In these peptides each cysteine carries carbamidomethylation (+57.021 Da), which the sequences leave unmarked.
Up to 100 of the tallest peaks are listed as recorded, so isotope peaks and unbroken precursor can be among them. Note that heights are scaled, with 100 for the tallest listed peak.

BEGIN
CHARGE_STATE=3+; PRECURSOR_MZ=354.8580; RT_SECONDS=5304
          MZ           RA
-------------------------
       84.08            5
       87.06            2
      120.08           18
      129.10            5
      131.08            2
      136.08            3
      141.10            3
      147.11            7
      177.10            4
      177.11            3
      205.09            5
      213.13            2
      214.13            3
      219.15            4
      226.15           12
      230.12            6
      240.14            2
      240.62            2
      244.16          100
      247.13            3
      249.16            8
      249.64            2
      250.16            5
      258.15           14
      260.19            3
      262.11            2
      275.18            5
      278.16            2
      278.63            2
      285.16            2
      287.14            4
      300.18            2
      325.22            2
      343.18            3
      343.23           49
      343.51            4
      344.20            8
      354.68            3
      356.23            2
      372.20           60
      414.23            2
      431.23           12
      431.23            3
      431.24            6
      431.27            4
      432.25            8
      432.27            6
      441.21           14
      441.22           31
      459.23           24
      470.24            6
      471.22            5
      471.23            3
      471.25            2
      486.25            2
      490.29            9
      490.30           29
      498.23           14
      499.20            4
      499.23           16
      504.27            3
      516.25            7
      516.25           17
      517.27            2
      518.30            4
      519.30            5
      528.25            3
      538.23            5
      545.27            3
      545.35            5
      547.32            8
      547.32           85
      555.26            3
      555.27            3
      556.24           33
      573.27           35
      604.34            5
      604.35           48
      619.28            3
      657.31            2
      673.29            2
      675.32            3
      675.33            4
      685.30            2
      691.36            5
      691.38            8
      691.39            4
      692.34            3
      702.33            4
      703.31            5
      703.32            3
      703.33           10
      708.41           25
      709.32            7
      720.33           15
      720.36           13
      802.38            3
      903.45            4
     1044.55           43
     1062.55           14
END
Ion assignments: y1 at 147.11; y2 at 244.16; y3 at 343.23; y4 at 490.30; y5 at 547.32; y6 at 604.35; y7 at 691.38; b2 at 258.15; b3 at 372.20; b4 at 459.23; b4++ at 230.12; b5 at 516.25; b6 at 573.27; b6++ at 287.14; b7 at 720.33; y1-H2O at 129.10; y2-H2O at 226.15; y3-H2O at 325.22; b2-H2O at 240.14; b4-H2O at 441.22; b5-H2O at 498.23; b5-NH3 at 499.23; b6-H2O at 555.26; b6-NH3 at 556.24; b6-NH3++ at 278.63; b7-H2O at 702.33; b7-NH3 at 703.32; b8-NH3 at 802.38; a3 at 344.20; a6 at 545.27; a7 at 692.34; Imm-F at 120.08
Suggested sequence: RTNSGGFVPK
Chance of being right: 0.99
PTMs: none
Chemical formula: C46H75N15O14
Theoretical neutral mass: 1061.5618 Da
Precursor error: -9.0 ppm
Explained intensity: 64%
Backbone bonds with an ion: 8 of 9
Observed mass: 1061.552 Da
Order taken from the database: R1-T2

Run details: Sample conditions: organism: Helicobacter pylori. Proteins were cut into peptides with trypsin.